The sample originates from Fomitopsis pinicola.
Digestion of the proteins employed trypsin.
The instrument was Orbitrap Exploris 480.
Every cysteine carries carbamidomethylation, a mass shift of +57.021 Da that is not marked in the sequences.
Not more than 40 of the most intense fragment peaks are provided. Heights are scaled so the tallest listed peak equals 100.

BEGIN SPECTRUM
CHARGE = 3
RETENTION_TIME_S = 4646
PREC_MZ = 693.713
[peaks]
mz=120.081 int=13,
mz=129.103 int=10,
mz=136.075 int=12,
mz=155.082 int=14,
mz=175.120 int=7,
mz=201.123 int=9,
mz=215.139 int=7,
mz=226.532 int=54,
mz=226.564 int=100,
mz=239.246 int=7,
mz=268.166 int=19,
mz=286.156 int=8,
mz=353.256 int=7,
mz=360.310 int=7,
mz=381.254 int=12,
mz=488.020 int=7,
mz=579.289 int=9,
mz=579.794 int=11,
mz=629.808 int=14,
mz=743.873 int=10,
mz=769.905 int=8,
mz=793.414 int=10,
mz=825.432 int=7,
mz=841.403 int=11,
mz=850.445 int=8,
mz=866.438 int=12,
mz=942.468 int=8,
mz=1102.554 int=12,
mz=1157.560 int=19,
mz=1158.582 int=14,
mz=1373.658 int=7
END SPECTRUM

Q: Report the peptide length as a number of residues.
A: 19 amino acid residues.

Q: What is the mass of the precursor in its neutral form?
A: 2078.117 Da, where the mass equals 3 times (m/z − 1.00728).

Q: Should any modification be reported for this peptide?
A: No reportable modification.

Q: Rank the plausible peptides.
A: IPGLLVIDTPGHESFTNLR
Confidence: high

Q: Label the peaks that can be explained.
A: y_1 at 175.120; y_7 at 866.438; y_10 at 1157.560; y_10 2+ at 579.289; y_11 2+ at 629.808; y_12 at 1373.658; y_13 2+ at 743.873; y_14 2+ at 793.414; b_3 at 268.166; b_4 at 381.254; a_4 at 353.256; immonium F at 120.081; y_10 2+ isotope at 579.794

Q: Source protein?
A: Eukaryotic translation initiation factor 5B (DAEQUDRAFT_758414, A0A165NIF1, Daedalea quercina), residues 687 to 705; the same sequence is also encoded elsewhere (other genes: 1).

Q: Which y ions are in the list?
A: y1, y7, y10, y11, y12, y13 and y14.